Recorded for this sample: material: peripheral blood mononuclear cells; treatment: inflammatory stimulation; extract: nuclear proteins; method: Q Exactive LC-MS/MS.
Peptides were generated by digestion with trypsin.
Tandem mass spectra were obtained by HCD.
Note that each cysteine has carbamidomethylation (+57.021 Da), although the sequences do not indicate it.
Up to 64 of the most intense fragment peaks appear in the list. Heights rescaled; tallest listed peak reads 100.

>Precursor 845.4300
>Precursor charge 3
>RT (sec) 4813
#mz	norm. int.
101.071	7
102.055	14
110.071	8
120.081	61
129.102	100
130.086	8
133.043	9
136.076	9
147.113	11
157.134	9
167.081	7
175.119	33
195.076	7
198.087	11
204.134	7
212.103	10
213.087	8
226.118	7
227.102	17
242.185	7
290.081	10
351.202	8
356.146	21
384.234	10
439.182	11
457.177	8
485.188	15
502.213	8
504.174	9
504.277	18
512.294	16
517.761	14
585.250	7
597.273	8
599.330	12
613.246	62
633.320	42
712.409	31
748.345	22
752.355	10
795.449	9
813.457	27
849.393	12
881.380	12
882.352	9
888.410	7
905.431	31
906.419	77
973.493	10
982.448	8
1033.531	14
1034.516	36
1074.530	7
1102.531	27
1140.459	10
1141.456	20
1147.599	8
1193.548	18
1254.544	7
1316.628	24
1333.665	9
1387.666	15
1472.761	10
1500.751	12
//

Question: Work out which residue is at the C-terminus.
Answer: Arginine (R)

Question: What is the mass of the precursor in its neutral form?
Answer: Multiplying (m/z − 1.00728) by 3 gives a neutral mass of 2533.268 Da.

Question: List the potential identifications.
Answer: RQVQSLTCEVDALKGTN(deam)ESLER
Match confidence: 90%

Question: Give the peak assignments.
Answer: 175.119: y1 | 504.277: y4 | 633.320: y5 | 748.345: y6 | 849.393: y7 | 906.419: y8 | 1034.516: y9 | 517.761: y9(2+) | 1147.599: y10 | 1333.665: y12 | 384.234: b3 | 512.294: b4 | 599.330: b5 | 712.409: b6 | 813.457: b7 | 973.493: b8 | 1102.531: b9 | 1316.628: b11 | 1387.666: b12 | 1500.751: b13 | 888.410: y8-H2O | 795.449: b7-H2O | 1074.530: a9 | 1472.761: a13 | 242.185: internal LK | 290.081: internal CE | 504.174: internal CEVD | 101.071: immonium Q | 102.055: immonium E | 133.043: immonium C(cam)

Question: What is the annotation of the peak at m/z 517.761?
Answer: m/z 517.761 represents y9(2+), namely the last 9 residues (KGTNESLER), charge 2+.

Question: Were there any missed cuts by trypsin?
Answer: 2 (after R1 and K14).

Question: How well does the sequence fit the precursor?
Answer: The calculated m/z equals 845.4220; accordingly, the error equals +9.4 ppm.